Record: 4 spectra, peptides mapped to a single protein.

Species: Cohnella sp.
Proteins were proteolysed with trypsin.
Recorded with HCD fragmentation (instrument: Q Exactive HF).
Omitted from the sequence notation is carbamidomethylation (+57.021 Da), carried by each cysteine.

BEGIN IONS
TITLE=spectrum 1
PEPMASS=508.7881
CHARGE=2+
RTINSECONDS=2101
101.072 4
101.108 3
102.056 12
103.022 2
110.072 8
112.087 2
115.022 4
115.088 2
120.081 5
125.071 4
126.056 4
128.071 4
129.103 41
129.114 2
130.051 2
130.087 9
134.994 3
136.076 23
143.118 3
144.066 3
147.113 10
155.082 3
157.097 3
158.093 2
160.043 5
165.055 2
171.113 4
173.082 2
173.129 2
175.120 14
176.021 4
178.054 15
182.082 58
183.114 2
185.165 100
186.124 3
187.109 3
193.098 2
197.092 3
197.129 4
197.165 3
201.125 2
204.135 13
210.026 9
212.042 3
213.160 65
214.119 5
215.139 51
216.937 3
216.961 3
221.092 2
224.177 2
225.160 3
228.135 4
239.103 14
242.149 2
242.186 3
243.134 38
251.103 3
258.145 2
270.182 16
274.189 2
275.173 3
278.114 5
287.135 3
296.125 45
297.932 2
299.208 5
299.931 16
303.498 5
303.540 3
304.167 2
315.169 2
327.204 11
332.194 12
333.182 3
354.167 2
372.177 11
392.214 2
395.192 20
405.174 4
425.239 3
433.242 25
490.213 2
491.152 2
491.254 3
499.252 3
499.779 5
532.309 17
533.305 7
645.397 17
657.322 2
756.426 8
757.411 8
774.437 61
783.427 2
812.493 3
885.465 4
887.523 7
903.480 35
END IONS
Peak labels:
mz,ion
147.11,y(1) +K
275.17,y(2) +Q
332.19,y(3) +G
433.24,y(4) +T
532.31,y(5) +V
645.40,y(6) +L
774.44,y(7) +E
903.48,y(8) +E
243.13,b(2) +IE
372.18,b(3) +E
129.10,y(1)-H2O
130.09,y(1)-NH3
258.15,y(2)-NH3
315.17,y(3)-NH3
756.43,y(7)-H2O
757.41,y(7)-NH3
885.47,y(8)-H2O
354.17,b(3)-H2O
215.14,a(2)
499.78,parent-H2O++
287.14,internal TGQ
101.07,immonium Q
101.11,immonium K
102.06,immonium E
Rank 1: IEELVTGQK
Estimated probability: 99%

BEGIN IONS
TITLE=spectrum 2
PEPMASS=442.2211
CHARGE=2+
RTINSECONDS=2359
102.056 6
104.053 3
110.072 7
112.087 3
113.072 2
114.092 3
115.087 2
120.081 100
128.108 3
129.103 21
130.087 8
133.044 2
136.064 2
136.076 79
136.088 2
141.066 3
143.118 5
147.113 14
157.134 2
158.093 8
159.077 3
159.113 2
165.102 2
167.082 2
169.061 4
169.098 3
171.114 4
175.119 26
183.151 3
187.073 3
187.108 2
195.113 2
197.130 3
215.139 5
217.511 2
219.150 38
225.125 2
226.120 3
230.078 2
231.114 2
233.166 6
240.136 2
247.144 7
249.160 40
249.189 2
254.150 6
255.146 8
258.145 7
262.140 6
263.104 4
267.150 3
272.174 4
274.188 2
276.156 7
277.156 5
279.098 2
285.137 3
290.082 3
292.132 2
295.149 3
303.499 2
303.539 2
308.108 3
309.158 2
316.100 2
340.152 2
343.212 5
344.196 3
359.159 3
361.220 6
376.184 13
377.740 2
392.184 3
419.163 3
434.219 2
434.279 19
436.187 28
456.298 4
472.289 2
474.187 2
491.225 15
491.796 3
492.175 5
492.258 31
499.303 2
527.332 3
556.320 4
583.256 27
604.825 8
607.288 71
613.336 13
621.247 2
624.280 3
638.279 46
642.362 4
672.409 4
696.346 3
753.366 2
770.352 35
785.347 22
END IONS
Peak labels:
mz,ion
175.12,y(1) +R
274.19,y(2) +V
361.22,y(3) +S
492.26,y(4) +M
607.29,y(5) +D
770.35,y(6) +Y
277.16,b(2) +LY
392.18,b(3) +D
158.09,y(1)-NH3
343.21,y(3)-H2O
344.20,y(3)-NH3
249.16,a(2)
104.05,immonium M
112.09,immonium R-NH3
136.08,immonium Y
Rank 1: LYDMSVR
Estimated probability: 99%

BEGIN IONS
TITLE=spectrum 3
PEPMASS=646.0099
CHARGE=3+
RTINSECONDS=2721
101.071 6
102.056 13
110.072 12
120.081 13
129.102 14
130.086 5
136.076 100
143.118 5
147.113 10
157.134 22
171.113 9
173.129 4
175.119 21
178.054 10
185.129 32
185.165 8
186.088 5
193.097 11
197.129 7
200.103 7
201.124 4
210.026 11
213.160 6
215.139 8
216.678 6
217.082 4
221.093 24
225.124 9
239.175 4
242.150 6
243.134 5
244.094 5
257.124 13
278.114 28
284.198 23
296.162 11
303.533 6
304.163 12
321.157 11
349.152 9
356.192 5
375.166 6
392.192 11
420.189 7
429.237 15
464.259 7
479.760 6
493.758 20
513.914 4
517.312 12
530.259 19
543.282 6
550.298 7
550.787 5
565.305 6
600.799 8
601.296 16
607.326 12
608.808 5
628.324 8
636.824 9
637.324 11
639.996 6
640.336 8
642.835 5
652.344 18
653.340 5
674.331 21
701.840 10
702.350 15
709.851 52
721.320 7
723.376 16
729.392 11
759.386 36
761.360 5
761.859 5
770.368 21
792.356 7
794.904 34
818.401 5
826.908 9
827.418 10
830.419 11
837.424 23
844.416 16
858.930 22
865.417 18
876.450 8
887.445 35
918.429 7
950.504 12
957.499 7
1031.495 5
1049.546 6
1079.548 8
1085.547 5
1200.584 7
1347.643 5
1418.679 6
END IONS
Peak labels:
mz,ion
175.12,y(1) +R
464.26,y(4) +FAA
565.31,y(5) +T
652.34,y(6) +S
723.38,y(7) +A
837.42,y(8) +N
950.50,y(9) +L
1079.55,y(10) +E
608.81,y(11)++ +H
701.84,y(13)++ +AD
770.37,y(14)++ +H
826.91,y(15)++ +L
876.45,y(16)++ +V
185.13,b(2) +AL
284.20,b(3) +V
429.24,b(8)++
493.76,b(9)++ +E
550.30,b(10)++ +L
607.33,b(11)++ +N
642.84,b(12)++ +A
761.36,y(14)-H2O++
761.86,y(14)-NH3++
818.40,y(15)-NH3++
157.13,a(2)
640.00,parent-H2O+++
640.34,parent-NH3+++
102.06,immonium E
110.07,immonium H
120.08,immonium F
Rank 1: ALVLHADHELNASTFAAR
Estimated probability: 99%

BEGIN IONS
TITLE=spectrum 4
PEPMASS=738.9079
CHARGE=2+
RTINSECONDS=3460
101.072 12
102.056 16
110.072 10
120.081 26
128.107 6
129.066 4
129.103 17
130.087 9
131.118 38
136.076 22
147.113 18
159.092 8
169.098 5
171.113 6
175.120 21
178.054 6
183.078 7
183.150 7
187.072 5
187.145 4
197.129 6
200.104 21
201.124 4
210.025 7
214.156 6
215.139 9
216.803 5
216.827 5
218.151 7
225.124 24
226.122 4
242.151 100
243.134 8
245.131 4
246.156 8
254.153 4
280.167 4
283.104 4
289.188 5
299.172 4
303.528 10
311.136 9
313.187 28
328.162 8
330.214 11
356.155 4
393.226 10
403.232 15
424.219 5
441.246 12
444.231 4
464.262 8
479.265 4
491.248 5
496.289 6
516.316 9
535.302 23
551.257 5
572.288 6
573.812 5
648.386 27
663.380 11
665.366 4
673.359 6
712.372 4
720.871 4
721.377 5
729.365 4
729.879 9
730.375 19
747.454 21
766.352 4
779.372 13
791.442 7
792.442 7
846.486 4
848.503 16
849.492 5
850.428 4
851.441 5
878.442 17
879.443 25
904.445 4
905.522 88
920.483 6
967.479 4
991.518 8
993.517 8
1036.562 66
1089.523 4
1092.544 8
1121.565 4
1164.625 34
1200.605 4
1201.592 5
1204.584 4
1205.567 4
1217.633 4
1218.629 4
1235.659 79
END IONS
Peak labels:
mz,ion
175.12,y(1) +R
246.16,y(2) +A
393.23,y(3) +F
464.26,y(4) +A
535.30,y(5) +A
648.39,y(6) +I
747.45,y(7) +V
848.50,y(8) +T
905.52,y(9) +G
1036.56,y(10) +M
1164.63,y(11) +Q
1235.66,y(12) +A
242.15,b(2) +LQ
313.19,b(3) +A
441.25,b(4) +Q
572.29,b(5) +M
573.81,y(11)-H2O++
1218.63,y(12)-NH3
673.36,y(13)-H2O++
225.12,b(2)-NH3
424.22,b(4)-NH3
214.16,a(2)
200.10,internal QA
201.12,internal TV
328.16,internal QAQ
101.07,immonium Q
120.08,immonium F
Rank 1: LQAQMGTVIAAFAR
Estimated probability: 99%
Another precursor seems to contribute: LGEHNIDVLEGNEQFINAAK [z=3] - y(1) 147.11, b(2) 171.11, y(2) 218.15, y(3) 289.19, y(4) 403.23, y(5) 516.32, b(5) 551.26, y(6) 663.38, b(7) 779.37, y(7) 791.44, b(8) 878.44, y(8) 920.48, b(9) 991.52

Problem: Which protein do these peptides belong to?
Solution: Citrate synthase (citZ, A0ABT6TCM1, Cohnella hashimotonis).

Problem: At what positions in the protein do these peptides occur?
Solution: LQAQMGTVIAAFAR (122-135), ALVLHADHELNASTFAAR (175-192), LYDMSVR (285-291), IEELVTGQK (292-300).

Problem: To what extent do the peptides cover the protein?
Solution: Of the 370 residues in the protein, the peptides cover 48, or 13%.